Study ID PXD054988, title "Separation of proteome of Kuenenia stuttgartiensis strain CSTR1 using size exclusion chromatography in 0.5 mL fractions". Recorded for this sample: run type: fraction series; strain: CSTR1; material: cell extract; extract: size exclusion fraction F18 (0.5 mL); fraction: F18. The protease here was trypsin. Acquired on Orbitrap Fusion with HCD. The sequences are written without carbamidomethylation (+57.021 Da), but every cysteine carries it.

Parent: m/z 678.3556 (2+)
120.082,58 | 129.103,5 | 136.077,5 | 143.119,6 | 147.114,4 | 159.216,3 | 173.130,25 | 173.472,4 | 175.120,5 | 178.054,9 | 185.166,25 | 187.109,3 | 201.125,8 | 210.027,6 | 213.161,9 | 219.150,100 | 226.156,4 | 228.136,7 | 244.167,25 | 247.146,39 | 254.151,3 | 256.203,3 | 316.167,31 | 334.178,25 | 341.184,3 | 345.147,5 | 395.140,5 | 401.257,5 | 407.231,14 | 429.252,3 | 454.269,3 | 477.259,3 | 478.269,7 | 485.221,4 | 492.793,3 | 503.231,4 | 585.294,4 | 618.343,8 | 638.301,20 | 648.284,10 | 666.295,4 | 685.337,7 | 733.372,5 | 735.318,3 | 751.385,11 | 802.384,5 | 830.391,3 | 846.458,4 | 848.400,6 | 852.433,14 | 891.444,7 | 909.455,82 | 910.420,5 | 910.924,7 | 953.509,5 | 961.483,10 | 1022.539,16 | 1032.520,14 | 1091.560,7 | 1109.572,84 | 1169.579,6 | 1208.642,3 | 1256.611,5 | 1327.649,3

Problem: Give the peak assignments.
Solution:
- 219.150: a2
- 1109.572: y10
- 909.455: y8
- 120.082: imm F
- 247.146: b2
- 316.167: b3-H2O
- 334.178: b3
- 244.167: y2
- 173.130: internal SI-CO
- 638.301: y5
- 1022.539: y9
- 407.231: y3
- 852.433: y7
- 751.385: y6
- 201.125: internal SI
- 1091.560: y10-H2O
- 891.444: y8-H2O
- 478.269: y4
- 136.077: imm Y
- 129.103: y1-H2O
- 395.140: internal CAY
- 226.156: y2-H2O
- 147.114: y1
- 187.109: internal VS
- 1208.642: y11
- 429.252: b4-H2O

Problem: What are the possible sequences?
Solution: FVSIGTICAYPK, 99%

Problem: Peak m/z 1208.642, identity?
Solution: Identity of m/z 1208.642: y11 - the last 11 residues (VSIGTICAYPK), charge 1+.

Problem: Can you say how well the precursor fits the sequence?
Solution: By calculation the m/z is 678.3550, which means an error of +0.8 ppm.

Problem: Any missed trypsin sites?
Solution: Zero missed sites.